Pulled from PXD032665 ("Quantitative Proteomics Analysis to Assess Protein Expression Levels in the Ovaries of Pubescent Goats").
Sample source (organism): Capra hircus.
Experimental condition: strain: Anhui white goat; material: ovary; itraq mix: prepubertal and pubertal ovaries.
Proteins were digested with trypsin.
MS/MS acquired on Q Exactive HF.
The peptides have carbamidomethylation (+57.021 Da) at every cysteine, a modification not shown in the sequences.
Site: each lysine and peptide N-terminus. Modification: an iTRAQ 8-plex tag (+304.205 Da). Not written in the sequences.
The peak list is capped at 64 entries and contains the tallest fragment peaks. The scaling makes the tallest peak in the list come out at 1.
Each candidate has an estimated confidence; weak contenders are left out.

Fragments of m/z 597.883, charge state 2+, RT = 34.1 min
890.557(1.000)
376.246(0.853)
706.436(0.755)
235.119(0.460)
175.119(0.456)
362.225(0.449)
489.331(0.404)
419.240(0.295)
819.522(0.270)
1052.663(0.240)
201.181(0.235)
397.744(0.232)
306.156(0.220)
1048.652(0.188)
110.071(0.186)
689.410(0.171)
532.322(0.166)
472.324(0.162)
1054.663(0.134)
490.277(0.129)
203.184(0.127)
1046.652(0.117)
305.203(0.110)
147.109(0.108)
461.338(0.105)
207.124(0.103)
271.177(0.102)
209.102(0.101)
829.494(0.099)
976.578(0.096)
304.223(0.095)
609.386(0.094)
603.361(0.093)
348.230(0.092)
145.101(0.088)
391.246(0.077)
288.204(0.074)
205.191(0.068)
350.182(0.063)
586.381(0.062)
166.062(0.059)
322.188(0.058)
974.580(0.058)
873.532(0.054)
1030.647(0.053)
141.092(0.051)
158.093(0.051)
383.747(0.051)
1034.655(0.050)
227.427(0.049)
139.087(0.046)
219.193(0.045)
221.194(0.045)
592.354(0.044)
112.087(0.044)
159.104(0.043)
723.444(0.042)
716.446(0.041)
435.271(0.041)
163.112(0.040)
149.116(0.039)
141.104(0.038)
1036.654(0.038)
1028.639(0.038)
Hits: {"ALPHAILR": 0.99}
PTMs: only the fixed ones; Molecular formula: C48[13C]7H95N16[15N]O12; Intensity explained: 60%; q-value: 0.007; Specificity: one end was not made by the enzyme; Residues the ladder does not order: none
Peaks accounted for: 376.246 is b1; 706.436 is y6; 235.119 is int(PH); 175.119 is y1; 362.225 is b4^2+; 489.331 is b2; 419.240 is int(LPHA); 819.522 is y7; 397.744 is b5^2+; 306.156 is int(PHA); 110.071 is immonium H; 689.410 is y6-NH3; 532.322 is int(PHAIL); 472.324 is y4; 461.338 is a2; 207.124 is int(PH-CO); 271.177 is y2-NH3; 209.102 is int(HA); 609.386 is y5; 288.204 is y2; 586.381 is b3; 322.188 is int(HAI); 158.093 is y1-NH3; 592.354 is y5-NH3; 112.087 is immonium R-NH3; 723.444 is b4; 435.271 is int(HAIL)